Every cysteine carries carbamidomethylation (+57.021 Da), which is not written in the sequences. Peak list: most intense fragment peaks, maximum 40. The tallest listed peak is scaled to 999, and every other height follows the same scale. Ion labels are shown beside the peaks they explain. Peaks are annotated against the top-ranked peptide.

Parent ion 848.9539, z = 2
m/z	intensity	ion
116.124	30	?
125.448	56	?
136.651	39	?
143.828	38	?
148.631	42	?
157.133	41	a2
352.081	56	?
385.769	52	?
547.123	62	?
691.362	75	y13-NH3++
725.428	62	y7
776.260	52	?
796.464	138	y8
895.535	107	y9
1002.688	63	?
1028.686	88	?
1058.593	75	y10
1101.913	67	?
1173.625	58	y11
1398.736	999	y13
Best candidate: ALNPQDYVATVADALK(+8.01) [good]
Calculated monoisotopic mass: 1695.8923 Da; Precursor mass error: +0.6 ppm; Explained intensity: 71%; Bonds covered: 6 of 15; Protein: Solute carrier family 12 member 9 (SLC12A9, Q9BXP2); Location: 677-692; Organism: Homo sapiens; Stretches of unproven order: A1-N3, P4-Q5, T10-K16

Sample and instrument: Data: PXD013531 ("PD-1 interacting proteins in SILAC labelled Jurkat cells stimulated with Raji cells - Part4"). The biological source of the sample is Homo sapiens. Sample details: strain: Jurkat T cells with heavy-labelled Raji B cells; material: PD-1-OST affinity-purified complexes from cell lysate; extract: Strep-Tactin affinity purification. enzyme=trypsin. The peptides were measured on Orbitrap Fusion Lumos. The software merged each recognised isotope cluster into one peak at charge 1.